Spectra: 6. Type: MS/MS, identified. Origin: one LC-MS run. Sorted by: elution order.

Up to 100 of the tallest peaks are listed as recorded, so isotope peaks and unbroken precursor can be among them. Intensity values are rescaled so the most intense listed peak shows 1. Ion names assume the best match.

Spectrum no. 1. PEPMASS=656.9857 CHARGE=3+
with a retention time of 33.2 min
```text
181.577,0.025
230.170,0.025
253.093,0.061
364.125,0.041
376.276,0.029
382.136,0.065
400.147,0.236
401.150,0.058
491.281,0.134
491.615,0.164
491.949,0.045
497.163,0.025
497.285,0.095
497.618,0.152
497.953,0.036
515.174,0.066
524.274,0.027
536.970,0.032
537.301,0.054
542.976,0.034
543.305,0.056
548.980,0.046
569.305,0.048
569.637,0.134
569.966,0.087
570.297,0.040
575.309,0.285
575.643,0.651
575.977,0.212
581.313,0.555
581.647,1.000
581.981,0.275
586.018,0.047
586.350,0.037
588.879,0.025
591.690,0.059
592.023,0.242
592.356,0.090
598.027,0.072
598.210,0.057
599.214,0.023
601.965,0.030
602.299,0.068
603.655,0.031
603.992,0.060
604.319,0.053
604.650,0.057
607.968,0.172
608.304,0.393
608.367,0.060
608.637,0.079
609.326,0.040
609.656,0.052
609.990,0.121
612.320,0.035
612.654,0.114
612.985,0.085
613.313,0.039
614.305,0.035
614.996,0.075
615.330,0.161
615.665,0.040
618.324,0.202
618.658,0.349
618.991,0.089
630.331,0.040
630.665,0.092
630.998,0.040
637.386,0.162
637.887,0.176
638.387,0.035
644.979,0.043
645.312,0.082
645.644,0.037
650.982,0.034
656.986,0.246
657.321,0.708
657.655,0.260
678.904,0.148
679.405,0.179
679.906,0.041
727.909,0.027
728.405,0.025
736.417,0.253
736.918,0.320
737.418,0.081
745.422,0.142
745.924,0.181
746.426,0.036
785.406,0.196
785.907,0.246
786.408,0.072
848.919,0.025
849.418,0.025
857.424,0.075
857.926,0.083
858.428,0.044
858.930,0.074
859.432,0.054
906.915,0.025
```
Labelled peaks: [(230.170, "cleaved tag"), (382.136, "y3-H2O"), (400.147, "y3"), (401.150, "y3 M+1"), (497.163, "y4-H2O"), (515.174, "y4"), (598.210, "y5-H3PO4"), (599.214, "y5-H3PO4 M+1"), (637.386, "b7++"), (637.887, "b7++ M+1"), (638.387, "b7++ M+2"), (650.982, "prec-H2O+++"), (656.986, "prec+++"), (678.904, "b8-H3PO4++"), (679.405, "b8-H3PO4++ M+1"), (679.906, "b8-H3PO4++ M+2"), (736.417, "b9-H3PO4++"), (736.918, "b9-H3PO4++ M+1"), (737.418, "b9-H3PO4++ M+2"), (785.406, "b9++"), (785.907, "b9++ M+1"), (786.408, "b9++ M+2")]
Assignment: (tmt)-NLTSK(tmt)RDT(ph)DHDE
Chance of being right: 90%
PTMs: a TMT 6/10/11-plex tag on the N-terminus, a TMT 6/10/11-plex tag on K5 and phosphorylation on T8 | Taxon: Plasmodium falciparum

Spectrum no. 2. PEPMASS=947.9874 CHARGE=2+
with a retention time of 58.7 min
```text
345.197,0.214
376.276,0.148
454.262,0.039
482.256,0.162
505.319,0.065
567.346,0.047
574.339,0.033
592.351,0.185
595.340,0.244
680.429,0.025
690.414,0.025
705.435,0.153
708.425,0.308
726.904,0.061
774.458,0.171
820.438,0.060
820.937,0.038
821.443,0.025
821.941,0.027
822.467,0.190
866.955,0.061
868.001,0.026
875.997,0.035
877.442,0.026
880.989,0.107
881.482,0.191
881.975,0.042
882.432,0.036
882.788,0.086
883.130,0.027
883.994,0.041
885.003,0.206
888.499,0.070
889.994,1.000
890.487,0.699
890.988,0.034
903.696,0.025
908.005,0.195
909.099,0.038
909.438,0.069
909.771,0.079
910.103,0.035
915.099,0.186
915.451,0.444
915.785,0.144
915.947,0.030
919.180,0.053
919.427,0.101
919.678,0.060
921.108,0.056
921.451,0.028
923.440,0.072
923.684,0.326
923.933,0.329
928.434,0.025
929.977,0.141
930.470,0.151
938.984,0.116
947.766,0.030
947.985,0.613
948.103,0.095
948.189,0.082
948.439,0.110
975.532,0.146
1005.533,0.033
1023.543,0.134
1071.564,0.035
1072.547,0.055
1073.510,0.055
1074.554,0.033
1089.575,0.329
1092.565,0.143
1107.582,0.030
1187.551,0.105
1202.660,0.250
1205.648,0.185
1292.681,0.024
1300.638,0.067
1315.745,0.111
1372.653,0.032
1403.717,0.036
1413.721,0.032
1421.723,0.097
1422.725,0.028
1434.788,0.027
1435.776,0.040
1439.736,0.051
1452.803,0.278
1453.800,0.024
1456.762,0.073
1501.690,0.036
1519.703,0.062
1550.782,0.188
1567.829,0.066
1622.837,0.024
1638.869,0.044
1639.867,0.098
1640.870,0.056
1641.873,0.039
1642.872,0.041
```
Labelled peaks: [(345.197, "b1"), (376.276, "y1"), (454.262, "a2"), (482.256, "b2"), (505.319, "y2"), (567.346, "a3"), (574.339, "y3-H2O"), (592.351, "y3"), (595.340, "b3"), (680.429, "a4"), (690.414, "b4-H2O"), (705.435, "y4"), (708.425, "b4"), (726.904, "y11-H3PO4++"), (774.458, "y5-H3PO4"), (822.467, "b5"), (888.499, "y6-H3PO4"), (938.984, "prec-H2O++"), (947.985, "prec++"), (975.532, "y7-H3PO4"), (1005.533, "b7-H2O"), (1023.543, "b7"), (1073.510, "y7"), (1089.575, "y8-H3PO4"), (1092.565, "b8-H3PO4"), (1187.551, "y8"), (1202.660, "y9-H3PO4"), (1205.648, "b9-H3PO4"), (1292.681, "b10-H3PO4"), (1300.638, "y9"), (1315.745, "y10-H3PO4"), (1372.653, "b10-H2O"), (1413.721, "y10"), (1421.723, "b11-H3PO4"), (1422.725, "b11-H3PO4 M+1"), (1452.803, "y11-H3PO4"), (1453.800, "y11-H3PO4 M+1"), (1501.690, "b11-H2O"), (1519.703, "b11"), (1550.782, "y11")]
Assignment: (tmt)-DHLINSNS(ph)ISEK(tmt)
Chance of being right: 98%
PTMs: a TMT 6/10/11-plex tag on the N-terminus, phosphorylation on S8 and a TMT 6/10/11-plex tag on K12 | Taxon: Plasmodium falciparum

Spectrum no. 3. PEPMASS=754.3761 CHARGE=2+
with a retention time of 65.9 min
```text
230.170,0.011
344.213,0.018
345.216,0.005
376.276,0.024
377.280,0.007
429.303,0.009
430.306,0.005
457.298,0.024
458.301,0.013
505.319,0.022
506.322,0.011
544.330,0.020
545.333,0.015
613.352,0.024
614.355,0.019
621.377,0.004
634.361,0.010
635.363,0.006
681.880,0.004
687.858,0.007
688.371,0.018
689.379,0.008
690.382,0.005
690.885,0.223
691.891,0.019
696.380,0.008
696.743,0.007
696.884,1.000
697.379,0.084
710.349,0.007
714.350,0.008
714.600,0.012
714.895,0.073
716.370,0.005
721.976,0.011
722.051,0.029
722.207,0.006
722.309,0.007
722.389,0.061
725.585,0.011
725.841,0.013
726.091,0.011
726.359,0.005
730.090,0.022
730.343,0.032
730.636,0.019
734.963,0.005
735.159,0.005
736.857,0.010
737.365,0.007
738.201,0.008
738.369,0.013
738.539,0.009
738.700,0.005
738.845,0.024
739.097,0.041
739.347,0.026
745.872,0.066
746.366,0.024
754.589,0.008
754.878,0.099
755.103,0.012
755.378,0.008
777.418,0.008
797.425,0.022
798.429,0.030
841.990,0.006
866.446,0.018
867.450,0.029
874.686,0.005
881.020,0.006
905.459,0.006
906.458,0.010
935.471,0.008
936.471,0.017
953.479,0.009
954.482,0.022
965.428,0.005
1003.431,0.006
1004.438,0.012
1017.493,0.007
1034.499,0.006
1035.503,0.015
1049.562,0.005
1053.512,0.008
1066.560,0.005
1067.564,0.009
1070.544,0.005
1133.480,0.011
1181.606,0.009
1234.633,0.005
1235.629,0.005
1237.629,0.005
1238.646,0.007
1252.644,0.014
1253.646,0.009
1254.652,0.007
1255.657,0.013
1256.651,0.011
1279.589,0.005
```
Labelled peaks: [(230.170, "cleaved tag"), (344.213, "b1"), (345.216, "b1 M+1"), (376.276, "y1"), (377.280, "y1 M+1"), (429.303, "a2"), (430.306, "a2 M+1"), (457.298, "b2"), (458.301, "b2 M+1"), (505.319, "y2"), (506.322, "y2 M+1"), (544.330, "b3"), (545.333, "b3 M+1"), (613.352, "b4-H3PO4"), (614.355, "b4-H3PO4 M+1"), (634.361, "y3"), (635.363, "y3 M+1"), (797.425, "y4"), (866.446, "y5-H3PO4"), (905.459, "b6-H3PO4"), (953.479, "y6-H3PO4"), (1003.431, "b6"), (1034.499, "b7-H3PO4"), (1066.560, "y7-H3PO4")]
Assignment: (tmt)-NLSS(ph)YEEK(tmt)
Chance of being right: 90%
PTMs: a TMT 6/10/11-plex tag on the N-terminus, phosphorylation on S4 and a TMT 6/10/11-plex tag on K8 | Taxon: Plasmodium falciparum

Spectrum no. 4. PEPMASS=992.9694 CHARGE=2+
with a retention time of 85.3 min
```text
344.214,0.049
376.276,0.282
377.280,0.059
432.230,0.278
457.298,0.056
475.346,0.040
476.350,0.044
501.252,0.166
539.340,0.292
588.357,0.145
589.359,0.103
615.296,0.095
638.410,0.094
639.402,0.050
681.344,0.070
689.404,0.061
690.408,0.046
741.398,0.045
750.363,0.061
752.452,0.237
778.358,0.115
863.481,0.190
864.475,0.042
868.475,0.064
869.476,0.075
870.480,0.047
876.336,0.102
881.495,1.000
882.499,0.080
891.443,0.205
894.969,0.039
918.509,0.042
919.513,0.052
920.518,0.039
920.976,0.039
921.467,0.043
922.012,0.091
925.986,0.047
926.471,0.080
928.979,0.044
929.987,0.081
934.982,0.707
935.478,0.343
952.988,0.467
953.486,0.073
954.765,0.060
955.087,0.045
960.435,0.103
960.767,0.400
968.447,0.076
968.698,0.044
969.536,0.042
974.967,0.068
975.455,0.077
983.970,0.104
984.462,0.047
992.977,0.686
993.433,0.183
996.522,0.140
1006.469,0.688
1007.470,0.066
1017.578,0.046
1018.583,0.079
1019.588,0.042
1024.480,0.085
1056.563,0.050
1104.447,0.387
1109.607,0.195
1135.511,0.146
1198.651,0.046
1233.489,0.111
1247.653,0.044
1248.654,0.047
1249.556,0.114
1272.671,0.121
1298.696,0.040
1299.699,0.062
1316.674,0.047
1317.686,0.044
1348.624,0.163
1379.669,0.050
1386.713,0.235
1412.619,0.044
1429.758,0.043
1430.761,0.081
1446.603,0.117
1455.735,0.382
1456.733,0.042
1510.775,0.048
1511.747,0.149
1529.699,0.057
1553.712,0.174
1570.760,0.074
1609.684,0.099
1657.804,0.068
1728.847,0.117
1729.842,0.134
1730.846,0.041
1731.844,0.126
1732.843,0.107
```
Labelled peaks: [(376.276, "y1"), (377.280, "y1 M+1"), (432.230, "b2"), (501.252, "b3-H3PO4"), (539.340, "y2"), (615.296, "b4-H3PO4"), (638.410, "y3"), (752.452, "y4"), (778.358, "b5-H3PO4"), (863.481, "y5-H2O"), (876.336, "b5"), (881.495, "y5"), (882.499, "y5 M+1"), (891.443, "b6-H3PO4"), (983.970, "prec-H2O++"), (992.977, "prec++"), (996.522, "y6"), (1006.469, "b7-H3PO4"), (1007.470, "b7-H3PO4 M+1"), (1104.447, "b7"), (1109.607, "y7"), (1135.511, "b8-H3PO4"), (1233.489, "b8"), (1249.556, "b9-H3PO4"), (1272.671, "y8"), (1348.624, "b10-H3PO4"), (1386.713, "y9"), (1446.603, "b10"), (1455.735, "y10-H3PO4"), (1456.733, "y10-H3PO4 M+1"), (1553.712, "y10"), (1570.760, "y11-H3PO4")]
Assignment: (tmt)-SDS(ph)NYIDENVYK(tmt)
Chance of being right: 99%
PTMs: a TMT 6/10/11-plex tag on the N-terminus, phosphorylation on S3 and a TMT 6/10/11-plex tag on K12 | Taxon: Plasmodium falciparum

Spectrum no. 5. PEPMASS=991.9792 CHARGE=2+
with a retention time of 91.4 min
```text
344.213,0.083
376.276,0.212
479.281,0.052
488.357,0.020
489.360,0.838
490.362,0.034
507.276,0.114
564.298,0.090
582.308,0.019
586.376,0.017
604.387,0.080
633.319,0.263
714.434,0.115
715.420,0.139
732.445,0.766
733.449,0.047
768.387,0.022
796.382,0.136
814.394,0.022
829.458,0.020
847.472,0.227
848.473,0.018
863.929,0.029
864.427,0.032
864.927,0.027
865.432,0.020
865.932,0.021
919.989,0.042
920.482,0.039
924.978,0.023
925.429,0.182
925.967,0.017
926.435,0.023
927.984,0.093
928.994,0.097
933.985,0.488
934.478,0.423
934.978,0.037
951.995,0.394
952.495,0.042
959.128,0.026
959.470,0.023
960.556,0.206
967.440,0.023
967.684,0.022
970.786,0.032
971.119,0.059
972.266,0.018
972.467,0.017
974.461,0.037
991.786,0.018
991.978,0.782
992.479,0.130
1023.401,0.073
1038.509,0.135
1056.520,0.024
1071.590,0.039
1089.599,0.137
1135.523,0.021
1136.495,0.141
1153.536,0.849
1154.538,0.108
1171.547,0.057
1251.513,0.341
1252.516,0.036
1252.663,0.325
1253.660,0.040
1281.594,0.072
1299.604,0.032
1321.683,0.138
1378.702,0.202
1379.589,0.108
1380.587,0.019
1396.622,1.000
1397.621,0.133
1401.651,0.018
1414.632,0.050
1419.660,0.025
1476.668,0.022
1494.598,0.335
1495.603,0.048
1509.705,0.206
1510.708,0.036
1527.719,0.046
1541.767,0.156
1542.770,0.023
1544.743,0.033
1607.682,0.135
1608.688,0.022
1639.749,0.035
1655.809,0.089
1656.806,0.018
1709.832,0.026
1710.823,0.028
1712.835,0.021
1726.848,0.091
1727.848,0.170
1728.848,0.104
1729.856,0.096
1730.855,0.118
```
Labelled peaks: [(344.213, "b1"), (376.276, "y1"), (479.281, "a2"), (489.360, "y2"), (490.362, "y2 M+1"), (507.276, "b2"), (564.298, "b3"), (586.376, "y3-H2O"), (604.387, "y3"), (633.319, "b4-H3PO4"), (714.434, "y4-H2O"), (715.420, "y4-NH3"), (732.445, "y4"), (733.449, "y4 M+1"), (796.382, "b5-H3PO4"), (829.458, "y5-H2O"), (847.472, "y5"), (848.473, "y5 M+1"), (925.429, "b6-H3PO4"), (926.435, "b6-H3PO4 M+1"), (960.556, "y6"), (991.978, "prec++"), (992.479, "prec++ M+1"), (1023.401, "b6"), (1038.509, "b7-H3PO4"), (1071.590, "y7-H2O"), (1089.599, "y7"), (1136.495, "b7"), (1153.536, "b8-H3PO4"), (1154.538, "b8-H3PO4 M+1"), (1251.513, "b8"), (1252.516, "b8 M+1"), (1252.663, "y8"), (1253.660, "y8 M+1"), (1281.594, "b9-H3PO4"), (1321.683, "y9-H3PO4"), (1378.702, "y10-H3PO4"), (1396.622, "b10-H3PO4"), (1397.621, "b10-H3PO4 M+1"), (1401.651, "y9-H2O"), (1419.660, "y9"), (1494.598, "b10"), (1495.603, "b10 M+1"), (1509.705, "b11-H3PO4"), (1510.708, "b11-H3PO4 M+1"), (1541.767, "y11-H3PO4"), (1542.770, "y11-H3PO4 M+1"), (1607.682, "b11"), (1608.688, "b11 M+1"), (1639.749, "y11")]
Assignment: (tmt)-NYGS(ph)YEIDQDIK(tmt)
Chance of being right: 99%
PTMs: a TMT 6/10/11-plex tag on the N-terminus, phosphorylation on S4 and a TMT 6/10/11-plex tag on K12 | Taxon: Plasmodium falciparum

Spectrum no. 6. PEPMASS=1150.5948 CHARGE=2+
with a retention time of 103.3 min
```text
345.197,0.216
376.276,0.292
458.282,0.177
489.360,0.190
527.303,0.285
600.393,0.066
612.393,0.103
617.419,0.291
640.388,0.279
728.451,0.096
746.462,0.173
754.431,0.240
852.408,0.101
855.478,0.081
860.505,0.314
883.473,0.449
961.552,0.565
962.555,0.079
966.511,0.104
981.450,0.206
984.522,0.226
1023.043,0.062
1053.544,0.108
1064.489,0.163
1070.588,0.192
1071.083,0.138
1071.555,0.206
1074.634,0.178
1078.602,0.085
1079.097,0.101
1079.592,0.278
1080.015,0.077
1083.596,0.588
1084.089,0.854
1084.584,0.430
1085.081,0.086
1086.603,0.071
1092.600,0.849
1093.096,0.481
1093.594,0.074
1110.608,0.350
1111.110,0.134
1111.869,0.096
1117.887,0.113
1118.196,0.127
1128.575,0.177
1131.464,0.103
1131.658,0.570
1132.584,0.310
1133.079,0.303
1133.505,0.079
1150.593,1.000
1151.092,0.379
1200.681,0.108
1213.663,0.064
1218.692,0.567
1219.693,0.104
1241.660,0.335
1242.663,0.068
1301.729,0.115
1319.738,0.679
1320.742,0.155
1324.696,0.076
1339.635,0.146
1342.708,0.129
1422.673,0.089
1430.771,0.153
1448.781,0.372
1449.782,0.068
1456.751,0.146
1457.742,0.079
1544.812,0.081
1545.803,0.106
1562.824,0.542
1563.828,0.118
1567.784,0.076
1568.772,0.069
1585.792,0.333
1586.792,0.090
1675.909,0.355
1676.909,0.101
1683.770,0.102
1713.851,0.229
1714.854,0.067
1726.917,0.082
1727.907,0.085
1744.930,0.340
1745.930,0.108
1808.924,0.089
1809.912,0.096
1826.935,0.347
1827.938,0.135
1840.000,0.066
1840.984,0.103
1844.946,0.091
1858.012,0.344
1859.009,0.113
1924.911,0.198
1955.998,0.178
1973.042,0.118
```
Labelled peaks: [(345.197, "b1"), (376.276, "y1"), (458.282, "b2"), (489.360, "y2"), (527.303, "b3-H3PO4"), (600.393, "y3-NH3"), (617.419, "y3"), (640.388, "b4-H3PO4"), (728.451, "y4-H2O"), (746.462, "y4"), (754.431, "b5-H3PO4"), (852.408, "b5"), (860.505, "y5"), (883.473, "b6-H3PO4"), (961.552, "y6"), (962.555, "y6 M+1"), (981.450, "b6"), (984.522, "b7-H3PO4"), (1064.489, "b7-H2O"), (1071.555, "b8-H3PO4"), (1074.634, "y7"), (1128.575, "b9-H3PO4"), (1131.658, "y8"), (1150.593, "prec++"), (1151.092, "prec++ M+1"), (1200.681, "y9-H2O"), (1218.692, "y9"), (1219.693, "y9 M+1"), (1241.660, "b10-H3PO4"), (1242.663, "b10-H3PO4 M+1"), (1301.729, "y10-H2O"), (1319.738, "y10"), (1320.742, "y10 M+1"), (1339.635, "b10"), (1342.708, "b11-H3PO4"), (1422.673, "b11-H2O"), (1430.771, "y11-H2O"), (1448.781, "y11"), (1449.782, "y11 M+1"), (1456.751, "b12-H3PO4"), (1457.742, "b12-H3PO4 M+1"), (1544.812, "y12-H2O"), (1545.803, "y12-NH3"), (1562.824, "y12"), (1563.828, "y12 M+1"), (1585.792, "b13-H3PO4"), (1586.792, "b13-H3PO4 M+1"), (1675.909, "y13"), (1676.909, "y13 M+1"), (1683.770, "b13"), (1713.851, "b14-H3PO4"), (1714.854, "b14-H3PO4 M+1"), (1744.930, "y14-H3PO4"), (1745.930, "y14-H3PO4 M+1"), (1826.935, "b15-H3PO4"), (1827.938, "b15-H3PO4 M+1"), (1858.012, "y15-H3PO4"), (1859.009, "y15-H3PO4 M+1"), (1924.911, "b15"), (1955.998, "y15")]
Assignment: (tmt)-DLS(ph)LNETSGLTNEQLK(tmt)
Chance of being right: 99%
PTMs: a TMT 6/10/11-plex tag on the N-terminus, phosphorylation on S3 and a TMT 6/10/11-plex tag on K16 | Taxon: Plasmodium falciparum

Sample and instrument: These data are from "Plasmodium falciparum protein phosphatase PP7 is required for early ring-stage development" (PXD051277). Sample organism: Plasmodium falciparum 3D7. Saponin-lysed schizont pellets, urea lysis, LysC/trypsin digestion, TMT10plex labelling and pooling, SMOAC (TiO2 then Fe-NTA) phosphopeptide enrichment, basic reversed-phase fractionation; Orbitrap Eclipse with HCD MS2 or SPS-MS3 acquisition. Sample conditions: strain: 3D7 DiCre PP7-HA:loxP; material: schizonts (saponin-lysed parasite pellet); medium: RPMI 1640 with Albumax II in human erythrocytes; extract: SMOAC phosphopeptide enrichment, basic reversed-phase fractionation; tmt channels: vehicle (DMSO) vs rapamycin-induced PP7 disruption, 5 each; fraction: fraction 4. Proteins were proteolysed with trypsin. Fragment spectra were generated by CID and measured on Orbitrap Eclipse.